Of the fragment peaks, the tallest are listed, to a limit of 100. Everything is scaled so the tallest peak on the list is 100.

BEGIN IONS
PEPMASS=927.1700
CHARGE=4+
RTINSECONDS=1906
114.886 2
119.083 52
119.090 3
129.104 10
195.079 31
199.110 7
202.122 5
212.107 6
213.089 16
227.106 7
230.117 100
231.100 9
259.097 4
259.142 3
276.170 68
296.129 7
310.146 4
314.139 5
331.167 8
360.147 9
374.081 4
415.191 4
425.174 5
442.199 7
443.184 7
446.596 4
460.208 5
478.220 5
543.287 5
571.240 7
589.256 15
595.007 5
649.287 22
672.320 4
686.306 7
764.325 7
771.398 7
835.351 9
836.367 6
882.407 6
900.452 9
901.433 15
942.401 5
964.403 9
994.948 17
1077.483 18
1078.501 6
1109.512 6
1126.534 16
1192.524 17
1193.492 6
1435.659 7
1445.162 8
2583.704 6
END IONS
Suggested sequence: TQTEETQPSETKEVEPEPTEDKDLEADEEDTR [90%]
Formula: C150H237N39O70 | Share of listed intensity explained: 64% | Order not fixed by the main ion series: T1-Q2, T6-E15, P16-K22, E28-D30, T31-R32
Annotation: 199.11 is PT internal, 202.12 is a2, 212.11 is b2-H2O, 213.09 is b2-NH3, 227.11 is EP internal, 230.12 is b2, 231.10 is TE internal, 259.10 is EE internal, 259.14 is y2-NH3, 276.17 is y2, 314.14 is b3-NH3, 331.17 is b3, 360.15 is TEE internal, 415.19 is PSET internal, 442.20 is b4-H2O, 443.18 is b4-NH3, 460.21 is b4, 543.29 is PSETK internal, 571.24 is b5-H2O, 589.26 is b5, 649.29 is y5, 672.32 is b12-NH3^2+, 686.31 is PTEDKD internal, 764.33 is y6, 835.35 is y7, 964.40 is y8, 994.95 is y17^2+, 1077.48 is y9, 1192.52 is y10, 1435.66 is y25-H2O^2+

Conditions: Sampled organism(s): Homo sapiens. Fragmentation was carried out by HCD.